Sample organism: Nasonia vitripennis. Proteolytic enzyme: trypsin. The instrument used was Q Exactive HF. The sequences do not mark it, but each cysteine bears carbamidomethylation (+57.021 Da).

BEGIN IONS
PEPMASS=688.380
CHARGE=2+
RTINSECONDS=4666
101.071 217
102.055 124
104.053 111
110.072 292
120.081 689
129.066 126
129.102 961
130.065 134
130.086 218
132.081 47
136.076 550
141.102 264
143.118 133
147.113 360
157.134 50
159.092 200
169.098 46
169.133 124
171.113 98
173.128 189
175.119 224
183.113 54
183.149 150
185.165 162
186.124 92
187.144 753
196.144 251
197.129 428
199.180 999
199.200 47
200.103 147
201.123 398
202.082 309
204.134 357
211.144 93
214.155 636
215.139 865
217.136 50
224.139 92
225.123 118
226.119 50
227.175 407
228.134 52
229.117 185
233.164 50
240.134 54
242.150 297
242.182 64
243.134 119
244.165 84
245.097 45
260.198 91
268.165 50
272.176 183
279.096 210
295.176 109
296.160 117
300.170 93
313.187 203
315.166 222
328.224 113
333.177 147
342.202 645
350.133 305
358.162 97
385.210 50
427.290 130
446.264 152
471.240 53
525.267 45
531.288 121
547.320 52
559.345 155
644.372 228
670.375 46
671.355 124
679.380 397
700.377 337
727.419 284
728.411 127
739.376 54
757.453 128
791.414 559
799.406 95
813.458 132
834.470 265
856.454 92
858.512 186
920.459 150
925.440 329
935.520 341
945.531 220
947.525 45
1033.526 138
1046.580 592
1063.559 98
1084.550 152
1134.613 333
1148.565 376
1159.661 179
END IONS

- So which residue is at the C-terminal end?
  It is lysine (K).

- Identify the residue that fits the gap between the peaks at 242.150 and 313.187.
  The peaks are 71.037 apart, matching alanine (A) with residue mass 71.037.

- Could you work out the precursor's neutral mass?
  The m/z less the proton mass (1.00728), all multiplied by 2, is 1374.745 Da.

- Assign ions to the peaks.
  147.113 (y1 +K); 204.134 (y2 +G); 333.177 (y3 +E); 446.264 (y4 +L); 559.345 (y5 +L); 834.470 (y8 +FGA); 935.520 (y9 +T); 1134.613 (y11 +AQ); 242.150 (b2 +QI); 313.187 (b3 +A); 129.102 (y1-H2O); 130.086 (y1-NH3); 186.124 (y2-H2O); 315.166 (y3-H2O); 670.375 (y7-NH3); 224.139 (b2-H2O); 225.123 (b2-NH3); 295.176 (b3-H2O); 296.160 (b3-NH3); 525.267 (b5-NH3); 671.355 (b6-H2O); 799.406 (b8-H2O); 101.071 (a1); 214.155 (a2); 679.380 (parent-H2O^2); 102.055 (imm E); 120.081 (imm F)

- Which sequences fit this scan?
  QIAQTFGALLEGK
ID confidence: secure, 99%
Another precursor seems to contribute: LLDIEPM(+15.99)MGVLK [z=2] - 227.175 (b2); 260.198 (y2); 342.202 (b3); 791.414 (y7); 920.459 (y8); 1148.565 (y10)